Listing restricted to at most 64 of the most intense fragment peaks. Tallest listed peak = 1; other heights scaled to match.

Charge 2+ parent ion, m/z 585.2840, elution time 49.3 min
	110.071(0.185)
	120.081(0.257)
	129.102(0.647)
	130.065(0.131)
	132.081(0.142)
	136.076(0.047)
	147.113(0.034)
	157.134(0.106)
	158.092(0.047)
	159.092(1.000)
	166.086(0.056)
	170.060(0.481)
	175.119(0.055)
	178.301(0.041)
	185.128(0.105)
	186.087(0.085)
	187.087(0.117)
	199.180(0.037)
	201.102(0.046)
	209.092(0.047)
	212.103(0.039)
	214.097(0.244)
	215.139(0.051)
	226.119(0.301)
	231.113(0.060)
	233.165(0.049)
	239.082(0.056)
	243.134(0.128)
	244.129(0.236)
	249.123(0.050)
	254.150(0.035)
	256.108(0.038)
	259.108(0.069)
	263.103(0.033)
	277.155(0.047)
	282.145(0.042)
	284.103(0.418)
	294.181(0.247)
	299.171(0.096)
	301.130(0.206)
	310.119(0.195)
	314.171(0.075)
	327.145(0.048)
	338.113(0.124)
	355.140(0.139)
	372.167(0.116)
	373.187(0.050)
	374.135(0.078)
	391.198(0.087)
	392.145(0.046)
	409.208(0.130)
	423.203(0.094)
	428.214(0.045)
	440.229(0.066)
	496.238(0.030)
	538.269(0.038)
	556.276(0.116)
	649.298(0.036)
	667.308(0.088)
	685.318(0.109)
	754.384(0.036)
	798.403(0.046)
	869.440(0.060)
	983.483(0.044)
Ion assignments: 120.081: immonium F; 159.092: immonium W; 166.086: y1; 277.155: y2-17; 284.103: b2-17; 294.181: y2; 299.171: NAI internal; 301.130: b2; 314.171: AIE internal; 355.140: b3-17; 372.167: b3; 374.135: EFD-18 internal; 391.198: y3-18; 392.145: EFD internal; 409.208: y3; 428.214: NAIE internal; 538.269: y4-18; 556.276: y4; 667.308: y5-18; 685.318: y5; 798.403: y6; 869.440: y7; 983.483: y8
Best match: WNAIEFDKF
Chance of being right: 99%
Other contenders: none in contention
Formula: C57H76N12O15
Backbone bonds with an ion: 8 of 8
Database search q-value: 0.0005
Organism: Scylla paramamosain
Termini: one end was not made by the enzyme
Stretches of unproven order: none

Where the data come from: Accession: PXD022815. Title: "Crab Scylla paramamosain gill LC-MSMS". Origin (species): Scylla paramamosain. Proteins were digested with trypsin. Note that the data were acquired on Orbitrap Fusion Lumos with HCD fragmentation.